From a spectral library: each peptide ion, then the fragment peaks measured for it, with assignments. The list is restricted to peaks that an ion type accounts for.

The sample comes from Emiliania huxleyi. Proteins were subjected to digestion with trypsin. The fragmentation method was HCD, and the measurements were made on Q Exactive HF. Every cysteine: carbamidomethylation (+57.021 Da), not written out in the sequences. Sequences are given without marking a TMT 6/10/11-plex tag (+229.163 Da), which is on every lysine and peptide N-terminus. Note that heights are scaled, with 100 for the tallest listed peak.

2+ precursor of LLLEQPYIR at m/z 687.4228
(102.055 3) (imm. E)
(136.076 17) (imm. Y)
(158.093 9) (y_1-NH3)
(175.119 30) (y_1)
(227.176 3) (int. LL)
(230.170 100) (cleaved tag)
(233.129 15) (int. PY-CO)
(240.098 4) (int. EQ-H2O)
(258.109 3) (int. EQ)
(261.124 12) (int. PY)
(271.177 5) (y_2-NH3)
(315.260 23) (a_1)
(343.255 45) (b_1)
(371.192 3) (int. LEQ)
(374.208 4) (int. PYI)
(428.344 4) (a_2)
(456.339 36) (b_2)
(531.294 8) (y_4-NH3)
(548.320 7) (y_4)
(569.423 17) (b_3)
(659.349 6) (y_5-NH3)
(676.378 11) (y_5)
(698.465 21) (b_4)
(798.530 3) (a_5)
(805.420 3) (y_6)
(826.524 15) (b_5)
(918.505 5) (y_7)
(1031.589 9) (y_8)
How sure: confident

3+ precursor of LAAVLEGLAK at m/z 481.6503
(102.056 15) (imm. E)
(143.118 20) (int. AV-CO)
(169.061 5) (int. EG-H2O)
(171.113 5) (int. AV)
(187.072 4) (int. EG)
(215.139 5) (int. LE-CO)
(230.171 75) (cleaved tag)
(243.134 11) (int. LE)
(282.145 3) (int. LEG-H2O)
(300.156 5) (int. LEG)
(315.260 8) (a_1)
(343.255 17) (b_1)
(376.276 71) (y_1)
(386.297 3) (a_2)
(414.292 33) (b_2)
(430.286 3) (y_2-NH3)
(447.313 100) (y_2)
(457.334 6) (a_3)
(485.329 81) (b_3)
(556.403 8) (a_4)
(560.398 8) (y_3)
(584.398 88) (b_4)
(617.419 18) (y_4)
(697.482 18) (b_5)
(883.547 7) (b_7)
How sure: confident

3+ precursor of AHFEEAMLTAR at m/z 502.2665
(110.072 10) (imm. H)
(120.081 49) (imm. F)
(158.093 13) (y_1-NH3)
(175.119 39) (y_1)
(230.170 100) (cleaved tag)
(273.212 7) (a_1)
(301.208 15) (b_1)
(357.692 3) (b_4²⁺)
(410.271 6) (a_2)
(438.267 17) (b_2)
(460.288 4) (y_4)
How sure: probable

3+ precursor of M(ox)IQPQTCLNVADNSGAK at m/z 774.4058
(133.043 3) (imm. C(cam))
(230.170 100) (cleaved tag)
(309.156 9) (int. PQT-H2O)
(327.167 5) (int. PQT)
(376.276 38) (y_1)
(377.206 8) (b_1)
(388.165 4) (int. CLN)
(426.292 8) (b_2-CH4SO)
(447.313 10) (y_2)
(490.290 9) (b_2)
(504.335 19) (y_3)
(554.350 30) (b_3-CH4SO)
(590.355 3) (a_3)
(591.367 9) (y_4)
(618.349 47) (b_3)
(688.385 4) (y_5-NH3)
(705.410 7) (y_5)
(820.436 4) (y_6)
(843.460 5) (b_5)
(891.472 7) (y_7)
How sure: confident

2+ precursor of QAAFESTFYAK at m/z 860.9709
(120.081 6) (imm. F)
(136.076 5) (imm. Y)
(230.170 100) (cleaved tag)
(330.233 14) (a_1)
(358.229 27) (b_1)
(376.276 20) (y_1)
(401.270 4) (a_2)
(429.266 22) (b_2)
(447.313 11) (y_2)
(472.310 3) (a_3)
(500.303 17) (b_3)
(610.376 7) (y_3)
(619.377 3) (a_4)
(647.371 6) (b_4)
(748.420 2) (a_5)
(757.445 2) (y_4)
(776.414 5) (b_5)
(863.445 3) (b_6)
(945.526 4) (y_6)
(946.481 3) (b_7-H2O)
(964.493 2) (b_7)
How sure: confident

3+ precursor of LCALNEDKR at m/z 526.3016
(112.087 4) (imm. R-NH3)
(133.043 3) (imm. C(cam))
(157.109 2) (y_1-H2O)
(158.093 9) (y_1-NH3)
(175.119 30) (y_1)
(230.170 100) (cleaved tag)
(258.179 3) (y_2-NH3²⁺)
(266.692 57) (y_2²⁺)
(315.260 8) (a_1)
(324.206 4) (y_3²⁺)
(343.254 13) (b_1)
(345.159 2) (int. CAL)
(475.290 2) (a_2)
(503.285 13) (b_2)
(515.351 3) (y_2-NH3)
(532.378 5) (y_2)
(546.327 5) (a_3)
(574.322 11) (b_3)
(617.825 2) (y_8²⁺)
(687.406 3) (b_4)
(1045.519 4) (b_7)
How sure: confident